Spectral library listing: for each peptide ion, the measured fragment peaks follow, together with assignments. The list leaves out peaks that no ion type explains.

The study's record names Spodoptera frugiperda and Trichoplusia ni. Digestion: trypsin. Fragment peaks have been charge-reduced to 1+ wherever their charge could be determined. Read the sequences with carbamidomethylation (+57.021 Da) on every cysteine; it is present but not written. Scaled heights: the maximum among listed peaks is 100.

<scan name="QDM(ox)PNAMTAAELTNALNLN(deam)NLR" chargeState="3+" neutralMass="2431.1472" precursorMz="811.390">
<mz>857.487 744.401 402.246 1143.617 1042.561 517.273 958.375 928.524 630.357 1176.469 200.139 656.237 228.134 1256.685 175.119 244.092 201.088 887.342 374.104 288.202 673.260 1158.440 1385.729 1126.590 391.130 216.097 225.124 272.124 243.135 283.140 227.067</mz>
<y>100 94 83 79 73 64 61 44 33 29 29 21 19 16 16 16 15 15 10 9 9 8 8 8 8 6 6 5 5 5 5</y>
<ann>"y7" "y6" "y3" "y10" "y9" "y4" "b9-18" "y8" "y5" "b11" "internal-LN-28" "b6-17" "internal-LN" "y11" "y1" "b2" "internal-AE" "b8-18" "b3-17" "y2" "b6" "b11-18" "y12" "y10-17" "b3" "a2" "internal-EL-18" "internal-AAE" "internal-EL" "internal-PNA" "b2-17"</ann>
</scan>
How sure: 95%

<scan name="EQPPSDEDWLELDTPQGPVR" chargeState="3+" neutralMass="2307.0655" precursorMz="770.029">
<mz>869.449 653.374 641.243 1111.577 754.420 982.529 159.092 2050.965 2032.974 1084.422 428.262 258.109 898.342 240.098 243.135 327.190 397.171 851.435 1093.575 1326.557 526.215 175.120 1197.497 215.139 556.321 965.513 964.521 411.237 371.243</mz>
<y>100 95 67 64 63 61 36 28 25 24 23 22 17 17 16 16 14 13 12 8 7 6 6 5 4 4 4 4 3</y>
<ann>"y8" "y6" "internal-PPSDED" "y10" "y7" "y9" "imm(W)" "y18" "y18-18" "b9" "y4" "b2" "b8" "b2-18" "internal-LE" "y6^2" "internal-PPSD" "y8-18" "y10-18" "b11" "internal-PPSDE" "y1" "b10" "internal-LE-28" "y5" "y9-17" "y9-18" "y4-17" "y3"</ann>
</scan>
How sure: 99%